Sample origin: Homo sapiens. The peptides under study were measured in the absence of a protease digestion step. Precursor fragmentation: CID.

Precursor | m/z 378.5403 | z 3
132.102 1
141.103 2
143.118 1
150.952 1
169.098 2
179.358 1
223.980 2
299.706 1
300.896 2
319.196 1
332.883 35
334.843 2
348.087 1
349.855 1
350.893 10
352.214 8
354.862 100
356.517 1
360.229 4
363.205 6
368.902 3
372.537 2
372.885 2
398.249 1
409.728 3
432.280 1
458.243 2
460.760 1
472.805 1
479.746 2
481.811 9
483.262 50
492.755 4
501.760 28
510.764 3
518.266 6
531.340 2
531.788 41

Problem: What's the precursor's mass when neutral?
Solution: The calculation (m/z − 1.00728) × 3 returns 1132.599 Da.

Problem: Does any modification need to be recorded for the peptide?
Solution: No modification to report.

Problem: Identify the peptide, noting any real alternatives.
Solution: APFDRRATSL
Estimated probability: 99%
Other possibilities: none

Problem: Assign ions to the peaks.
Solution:
132.10  y1
141.10  a2
169.10  b2
352.21  y6++
354.86  y9+++
372.54  p-H2O+++
409.73  y7++
458.24  b8++
483.26  y8++
492.76  b9-H2O++
501.76  b9++
531.79  y9++